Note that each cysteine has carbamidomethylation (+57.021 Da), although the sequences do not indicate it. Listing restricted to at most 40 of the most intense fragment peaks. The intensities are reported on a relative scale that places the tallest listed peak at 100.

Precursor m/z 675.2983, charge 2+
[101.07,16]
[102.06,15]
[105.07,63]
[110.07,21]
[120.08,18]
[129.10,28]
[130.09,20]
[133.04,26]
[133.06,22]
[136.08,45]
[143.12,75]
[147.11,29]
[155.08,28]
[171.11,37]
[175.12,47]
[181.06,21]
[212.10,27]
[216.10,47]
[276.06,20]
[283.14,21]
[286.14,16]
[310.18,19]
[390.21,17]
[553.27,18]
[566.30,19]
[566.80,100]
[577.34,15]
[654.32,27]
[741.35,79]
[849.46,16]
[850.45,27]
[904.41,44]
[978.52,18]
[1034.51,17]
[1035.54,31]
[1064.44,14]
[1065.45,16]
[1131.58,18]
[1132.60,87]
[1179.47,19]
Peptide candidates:
- GLDCYSTYTNR, probability 99%
Mods: only the fixed ones; Molecular formula: C56H84N16O21S; Share of listed intensity explained: 39%; Backbone bonds with an ion: 8 of 10; Observed mass: 1348.582 Da; Order not fixed by the main ion series: G1-L2, T9-N10
Assignments: 175.12 [y1] | 390.21 [y3] | 553.27 [y4] | 654.32 [y5] | 741.35 [y6] | 904.41 [y7] | 1064.44 [y8] | 1179.47 [y9] | 171.11 [b2] | 286.14 [b3] | 143.12 [a2] | 133.04 [imm(C(cam))] | 136.08 [imm(Y)] | 1065.45 [y8 isotope]

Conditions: Proteins were cut into peptides with trypsin. Fragmentation: HCD.